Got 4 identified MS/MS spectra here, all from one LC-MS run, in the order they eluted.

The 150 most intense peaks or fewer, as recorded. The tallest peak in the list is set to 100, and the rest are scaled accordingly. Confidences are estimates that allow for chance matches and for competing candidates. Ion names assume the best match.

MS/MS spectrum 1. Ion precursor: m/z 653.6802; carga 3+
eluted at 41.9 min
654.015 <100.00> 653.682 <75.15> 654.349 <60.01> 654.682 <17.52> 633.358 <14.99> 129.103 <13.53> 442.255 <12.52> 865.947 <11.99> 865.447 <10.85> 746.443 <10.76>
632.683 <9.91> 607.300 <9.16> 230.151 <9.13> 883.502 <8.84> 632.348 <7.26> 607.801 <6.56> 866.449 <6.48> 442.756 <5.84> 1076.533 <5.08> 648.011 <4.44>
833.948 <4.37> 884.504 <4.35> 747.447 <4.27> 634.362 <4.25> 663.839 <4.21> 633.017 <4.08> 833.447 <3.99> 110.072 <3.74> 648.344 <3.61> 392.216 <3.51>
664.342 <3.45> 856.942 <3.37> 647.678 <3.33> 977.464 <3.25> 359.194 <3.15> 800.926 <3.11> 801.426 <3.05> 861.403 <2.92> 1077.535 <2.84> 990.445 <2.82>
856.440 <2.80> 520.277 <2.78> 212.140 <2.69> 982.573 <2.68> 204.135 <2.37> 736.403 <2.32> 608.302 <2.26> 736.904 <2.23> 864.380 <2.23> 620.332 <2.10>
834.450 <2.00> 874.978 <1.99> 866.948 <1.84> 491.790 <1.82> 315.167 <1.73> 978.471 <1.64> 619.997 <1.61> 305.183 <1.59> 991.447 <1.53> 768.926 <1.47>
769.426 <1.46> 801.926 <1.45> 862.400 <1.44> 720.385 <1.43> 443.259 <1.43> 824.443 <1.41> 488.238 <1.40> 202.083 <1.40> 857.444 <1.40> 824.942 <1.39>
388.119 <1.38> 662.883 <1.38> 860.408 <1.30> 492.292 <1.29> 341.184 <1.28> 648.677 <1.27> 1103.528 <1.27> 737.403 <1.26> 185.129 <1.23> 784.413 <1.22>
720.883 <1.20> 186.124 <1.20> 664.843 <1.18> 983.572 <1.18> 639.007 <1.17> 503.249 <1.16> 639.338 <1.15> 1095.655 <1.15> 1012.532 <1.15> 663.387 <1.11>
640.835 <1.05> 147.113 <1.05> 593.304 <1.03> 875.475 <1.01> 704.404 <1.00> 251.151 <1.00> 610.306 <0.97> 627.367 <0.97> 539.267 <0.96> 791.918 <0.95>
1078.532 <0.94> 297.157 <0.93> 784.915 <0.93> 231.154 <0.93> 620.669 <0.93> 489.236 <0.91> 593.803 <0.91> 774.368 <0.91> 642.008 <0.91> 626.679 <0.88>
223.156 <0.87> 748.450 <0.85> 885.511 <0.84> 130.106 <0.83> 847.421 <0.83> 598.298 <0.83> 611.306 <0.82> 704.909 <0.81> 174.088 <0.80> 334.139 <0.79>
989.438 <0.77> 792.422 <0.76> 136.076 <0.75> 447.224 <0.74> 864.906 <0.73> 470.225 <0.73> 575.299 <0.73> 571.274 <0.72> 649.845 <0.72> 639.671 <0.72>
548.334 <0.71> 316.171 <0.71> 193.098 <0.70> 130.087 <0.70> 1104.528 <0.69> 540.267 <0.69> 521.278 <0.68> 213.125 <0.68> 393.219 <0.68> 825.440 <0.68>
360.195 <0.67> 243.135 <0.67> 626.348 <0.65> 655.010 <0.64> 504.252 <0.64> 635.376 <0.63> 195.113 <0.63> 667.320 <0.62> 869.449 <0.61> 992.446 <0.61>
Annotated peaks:
| m/z | ion |
|---|---|
| 110.072 | imm(H) |
| 129.103 | y1-H2O |
| 130.087 | y1-NH3 |
| 130.106 | y1-H2O M+1 |
| 147.113 | y1 |
| 185.129 | int AL |
| 186.124 | y2-H2O |
| 204.135 | y2 |
| 212.140 | b2-H2O |
| 213.125 | b2-NH3 |
| 223.156 | int HI-CO |
| 230.151 | b2 |
| 231.154 | b2 M+1 |
| 251.151 | int HI |
| 305.183 | y3 |
| 341.184 | b3-H2O |
| 359.194 | b3 |
| 360.195 | b3 M+1 |
| 392.216 | y4 |
| 393.219 | y4 M+1 |
| 442.255 | y8++ |
| 442.756 | y8++ M+1 |
| 443.259 | y8++ M+2 |
| 470.225 | b4-H2O |
| 488.238 | b4 |
| 491.790 | y9++ |
| 492.292 | int HILQ |
| 503.249 | y5-NH3 |
| 504.252 | y5-NH3 M+1 |
| 520.277 | y5 |
| 521.278 | y5 M+1 |
| 548.334 | y10++ |
| 571.274 | b5-CH4SO |
| 598.298 | b11-H2O++ |
| 607.300 | b11++ |
| 607.801 | b11++ M+1 |
| 608.302 | b11++ M+2 |
| 619.997 | y17+++ |
| 620.332 | y17+++ M+1 |
| 620.669 | y17+++ M+2 |
| 627.367 | y12++ |
| 632.348 | parent-CH4SO+++ |
| 632.683 | parent-CH4SO+++ M+1 |
| 633.017 | parent-CH4SO+++ M+2 |
| 633.358 | y6 |
| 634.362 | y6 M+1 |
| 647.678 | parent-H2O+++ |
| 648.011 | parent-NH3+++ |
| 648.344 | parent-NH3+++ M+1 |
| 648.677 | parent-NH3+++ M+2 |
| 653.682 | parent+++ |
| 654.015 | parent+++ M+1 |
| 654.349 | parent+++ M+2 |
| 654.682 | parent+++ M+3 |
| 662.883 | y13++ |
| 663.387 | y13++ M+1 |
| 663.839 | b12++ |
| 664.342 | b12++ M+1 |
| 664.843 | b12++ M+2 |
| 704.404 | y14-CH4SO++ |
| 704.909 | y14-CH4SO++ M+1 |
| 720.385 | b13++ |
| 720.883 | b13++ M+1 |
| 736.403 | y14++ |
| 736.904 | y14++ M+1 |
| 737.403 | y14++ M+2 |
| 746.443 | y7 |
| 747.447 | y7 M+1 |
| 748.450 | y7 M+2 |
| 768.926 | y15-CH4SO++ |
| 769.426 | y15-CH4SO++ M+1 |
| 784.413 | b14++ |
| 784.915 | b14++ M+1 |
| 791.918 | y15-H2O++ |
| 792.422 | y15-H2O++ M+1 |
| 800.926 | y15++ |
| 801.426 | y15++ M+1 |
| 801.926 | y15++ M+2 |
| 833.447 | y16-CH4SO++ |
| 833.948 | y16-CH4SO++ M+1 |
| 834.450 | y16-CH4SO++ M+2 |
| 856.440 | y16-H2O++ |
| 856.942 | y16-H2O++ M+1 |
| 857.444 | y16-H2O++ M+2 |
| 864.380 | b8 |
| 865.447 | y16++ |
| 865.947 | y16++ M+1 |
| 866.449 | y16++ M+2 |
| 866.948 | y16++ M+3 |
| 869.449 | b16-H2O++ |
| 883.502 | y8 |
| 884.504 | y8 M+1 |
| 885.511 | y8 M+2 |
| 977.464 | b9 |
| 978.471 | b9 M+1 |
| 982.573 | y9 |
| 983.572 | y9 M+1 |
| 1012.532 | b10-CH4SO |
| 1076.533 | b10 |
| 1077.535 | b10 M+1 |
| 1078.532 | b10 M+2 |
| 1095.655 | y10 |
Likeliest peptide: TKEEM(ox)ASALVHILQSTGK
Confidence: near certain
Calculated mass: 1958.0143 Da; Source protein: Disabled homolog 2-interacting protein (DAB2IP, Q5VWQ8)

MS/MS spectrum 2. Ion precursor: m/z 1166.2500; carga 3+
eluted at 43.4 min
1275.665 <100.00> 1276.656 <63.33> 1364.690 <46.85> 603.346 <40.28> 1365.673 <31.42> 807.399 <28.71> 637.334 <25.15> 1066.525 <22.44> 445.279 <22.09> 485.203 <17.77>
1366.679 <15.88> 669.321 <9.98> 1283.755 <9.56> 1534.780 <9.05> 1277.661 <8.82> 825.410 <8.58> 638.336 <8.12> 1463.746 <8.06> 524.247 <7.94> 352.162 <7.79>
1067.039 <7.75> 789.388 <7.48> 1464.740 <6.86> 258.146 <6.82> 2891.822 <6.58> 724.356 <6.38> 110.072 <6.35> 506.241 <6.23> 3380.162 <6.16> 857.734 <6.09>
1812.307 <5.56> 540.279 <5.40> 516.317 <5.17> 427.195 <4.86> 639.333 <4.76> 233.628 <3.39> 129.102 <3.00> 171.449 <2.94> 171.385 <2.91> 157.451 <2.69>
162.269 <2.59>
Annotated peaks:
| m/z | ion |
|---|---|
| 110.072 | imm(H) |
| 129.102 | y1-H2O |
| 258.146 | y2-NH3 |
| 352.162 | b3 |
| 427.195 | int PGSGQ |
| 445.279 | y4 |
| 485.203 | int PGTND |
| 506.241 | b5-H2O |
| 516.317 | y5 |
| 524.247 | b5 |
| 540.279 | int PGSGQL |
| 603.346 | y6 |
| 637.334 | b6 |
| 638.336 | b6 M+1 |
| 724.356 | b7 |
| 807.399 | b8-H2O |
| 825.410 | b8 |
| 1066.525 | b11 |
| 1275.665 | y14 |
| 1364.690 | b14 |
| 1463.746 | y16 |
| 1464.740 | y16 M+1 |
| 1534.780 | y17 |
Likeliest peptide: DVHTALSTPGSGQLPGTNDLASTPGSGSSSISAGLQK via the M+1 peak
Confidence: very likely
Calculated mass: 3494.7125 Da; Source protein: Disabled homolog 2-interacting protein (DAB2IP, Q5VWQ8)

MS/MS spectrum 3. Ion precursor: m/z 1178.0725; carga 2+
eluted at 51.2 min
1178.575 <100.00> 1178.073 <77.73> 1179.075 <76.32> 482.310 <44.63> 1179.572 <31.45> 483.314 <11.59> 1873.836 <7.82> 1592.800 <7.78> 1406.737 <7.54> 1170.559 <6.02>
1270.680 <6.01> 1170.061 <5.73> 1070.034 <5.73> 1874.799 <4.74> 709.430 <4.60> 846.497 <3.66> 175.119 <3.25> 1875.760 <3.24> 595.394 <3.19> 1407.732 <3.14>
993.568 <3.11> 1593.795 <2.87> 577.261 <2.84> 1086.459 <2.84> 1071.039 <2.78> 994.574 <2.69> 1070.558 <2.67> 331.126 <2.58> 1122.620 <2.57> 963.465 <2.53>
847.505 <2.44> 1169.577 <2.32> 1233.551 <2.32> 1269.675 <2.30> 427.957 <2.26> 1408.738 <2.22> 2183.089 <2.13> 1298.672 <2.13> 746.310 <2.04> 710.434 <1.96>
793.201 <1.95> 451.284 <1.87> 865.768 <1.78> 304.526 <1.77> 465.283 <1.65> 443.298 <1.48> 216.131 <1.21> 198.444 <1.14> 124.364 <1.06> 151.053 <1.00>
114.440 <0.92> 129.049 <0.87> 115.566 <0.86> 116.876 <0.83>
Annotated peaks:
| m/z | ion |
|---|---|
| 175.119 | y1 |
| 331.126 | b3 |
| 465.283 | y4-NH3 |
| 482.310 | y4 |
| 483.314 | y4 M+1 |
| 577.261 | b5 |
| 595.394 | y5 |
| 746.310 | b6-NH3 |
| 846.497 | y7 |
| 847.505 | y7 M+1 |
| 993.568 | y8 |
| 994.574 | y8 M+1 |
| 1070.034 | y17++ |
| 1086.459 | b9 |
| 1178.073 | parent++ |
| 1178.575 | parent++ M+1 |
| 1179.075 | parent++ M+2 |
| 1179.572 | parent++ M+3 |
| 1269.675 | y10 |
| 1406.737 | y11 |
| 1407.732 | y11 M+1 |
| 1408.738 | y11 M+2 |
| 1592.800 | y13 |
| 1593.795 | y13 M+1 |
| 1873.836 | b15 |
Likeliest peptide: TDNVFWGEHFEFHNLPPLR
Confidence: near certain
Calculated mass: 2354.1232 Da; Source protein: Disabled homolog 2-interacting protein (DAB2IP, Q5VWQ8)

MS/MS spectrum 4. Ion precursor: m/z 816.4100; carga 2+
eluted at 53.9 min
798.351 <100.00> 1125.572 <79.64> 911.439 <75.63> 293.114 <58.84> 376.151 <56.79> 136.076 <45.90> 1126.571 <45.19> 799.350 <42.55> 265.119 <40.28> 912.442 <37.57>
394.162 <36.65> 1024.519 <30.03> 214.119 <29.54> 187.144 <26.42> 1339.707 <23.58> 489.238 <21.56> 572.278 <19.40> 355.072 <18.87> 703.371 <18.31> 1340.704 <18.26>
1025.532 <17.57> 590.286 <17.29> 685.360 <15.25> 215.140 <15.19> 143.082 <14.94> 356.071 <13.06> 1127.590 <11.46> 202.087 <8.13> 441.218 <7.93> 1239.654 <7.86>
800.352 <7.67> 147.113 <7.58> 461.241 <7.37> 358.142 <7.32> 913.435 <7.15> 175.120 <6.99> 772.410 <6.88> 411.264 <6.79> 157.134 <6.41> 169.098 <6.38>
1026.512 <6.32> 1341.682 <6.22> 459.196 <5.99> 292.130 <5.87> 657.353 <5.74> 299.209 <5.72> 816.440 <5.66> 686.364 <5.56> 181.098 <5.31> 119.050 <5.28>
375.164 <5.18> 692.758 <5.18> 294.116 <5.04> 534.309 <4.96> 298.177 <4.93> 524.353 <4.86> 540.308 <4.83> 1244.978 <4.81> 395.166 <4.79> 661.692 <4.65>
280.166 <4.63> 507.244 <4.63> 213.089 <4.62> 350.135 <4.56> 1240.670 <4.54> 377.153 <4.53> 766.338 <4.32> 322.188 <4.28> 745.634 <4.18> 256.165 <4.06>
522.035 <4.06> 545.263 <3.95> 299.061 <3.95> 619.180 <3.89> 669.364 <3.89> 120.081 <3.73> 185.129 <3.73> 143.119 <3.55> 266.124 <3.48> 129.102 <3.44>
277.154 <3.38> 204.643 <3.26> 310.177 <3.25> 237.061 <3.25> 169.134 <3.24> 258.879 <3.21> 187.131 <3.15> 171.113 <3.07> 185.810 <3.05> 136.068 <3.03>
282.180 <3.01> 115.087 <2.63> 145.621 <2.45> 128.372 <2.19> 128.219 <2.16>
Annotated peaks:
| m/z | ion |
|---|---|
| 129.102 | y1-H2O |
| 136.076 | imm(Y) |
| 147.113 | y1 |
| 187.144 | int TI-CO |
| 215.140 | int TI |
| 265.119 | a2 |
| 266.124 | a2 M+1 |
| 293.114 | b2 |
| 294.116 | b2 M+1 |
| 310.177 | y2 |
| 358.142 | int PME |
| 376.151 | b3-H2O |
| 377.153 | b3-H2O M+1 |
| 394.162 | b3 |
| 395.166 | b3 M+1 |
| 441.218 | y3 |
| 489.238 | b4-H2O |
| 507.244 | b4 |
| 590.286 | b5-H2O |
| 703.371 | b6-H2O |
| 798.351 | y6 |
| 799.350 | y6 M+1 |
| 800.352 | y6 M+2 |
| 911.439 | y7 |
| 912.442 | y7 M+1 |
| 1024.519 | y8 |
| 1125.572 | y9 |
| 1126.571 | y9 M+1 |
| 1339.707 | y11 |
| 1340.704 | y11 M+1 |
Likeliest peptide: YQ(deam)TITILPMEMYK
Confidence: near certain
Calculated mass: 1630.7987 Da; Source protein: Disabled homolog 2-interacting protein (DAB2IP, Q5VWQ8)

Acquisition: Material from Homo sapiens was analysed. Proteins were proteolysed with trypsin. Ions fragmented via HCD.